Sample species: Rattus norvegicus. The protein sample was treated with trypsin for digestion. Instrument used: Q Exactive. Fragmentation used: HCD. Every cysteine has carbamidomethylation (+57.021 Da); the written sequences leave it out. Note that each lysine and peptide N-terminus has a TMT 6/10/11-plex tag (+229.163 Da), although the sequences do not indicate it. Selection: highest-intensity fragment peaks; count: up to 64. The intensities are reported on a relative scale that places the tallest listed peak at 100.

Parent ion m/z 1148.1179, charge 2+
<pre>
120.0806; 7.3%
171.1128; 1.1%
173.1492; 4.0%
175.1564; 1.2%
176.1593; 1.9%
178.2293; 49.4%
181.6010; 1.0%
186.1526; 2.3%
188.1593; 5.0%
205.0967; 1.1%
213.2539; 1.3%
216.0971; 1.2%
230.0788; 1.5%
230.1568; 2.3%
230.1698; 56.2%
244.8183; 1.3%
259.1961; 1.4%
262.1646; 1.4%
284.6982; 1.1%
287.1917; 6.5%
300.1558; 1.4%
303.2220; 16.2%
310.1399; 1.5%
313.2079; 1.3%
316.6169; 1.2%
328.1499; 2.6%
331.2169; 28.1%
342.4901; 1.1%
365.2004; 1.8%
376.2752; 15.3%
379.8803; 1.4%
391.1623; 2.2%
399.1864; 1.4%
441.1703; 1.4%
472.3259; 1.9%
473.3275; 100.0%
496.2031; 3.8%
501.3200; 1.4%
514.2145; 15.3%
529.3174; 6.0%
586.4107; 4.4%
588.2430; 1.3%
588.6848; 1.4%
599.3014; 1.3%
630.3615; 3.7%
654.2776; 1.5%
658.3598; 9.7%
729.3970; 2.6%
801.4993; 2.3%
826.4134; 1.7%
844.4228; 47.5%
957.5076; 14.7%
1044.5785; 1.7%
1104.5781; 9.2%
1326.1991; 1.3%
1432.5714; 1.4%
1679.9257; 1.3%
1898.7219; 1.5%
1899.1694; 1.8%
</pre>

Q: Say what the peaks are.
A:
ion	m/z
y1 +K	376.2752
y2 +P	473.3275
y3 +I	586.4107
y5 +NT	801.4993
y8 +GAD	1044.5785
b1 +T	331.2169
b3 +PT	529.3174
b4 +E	658.3598
b5 +A	729.3970
b6 +D	844.4228
b7 +I	957.5076
b8 +F	1104.5781
b6-H2O	826.4134
a1	303.2220
a3	501.3200
a4	630.3615
internal FG	205.0967
internal NT	216.0971
internal DN	230.0788
internal ADI	300.1558
internal PTE-H2O	310.1399
internal PTE	328.1499
internal FGAD	391.1623
internal PTEA	399.1864
internal PTEAD	514.2145
F immonium	120.0806
tag ion	230.1698

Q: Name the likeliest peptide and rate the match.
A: TPTEADIFFGADNTIPK
P(correct): 0.99

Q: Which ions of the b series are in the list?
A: b1, b3, b4, b5, b6, b7 and b8.

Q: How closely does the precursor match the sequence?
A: The m/z calculates to 1148.1173, so the error is +0.5 ppm.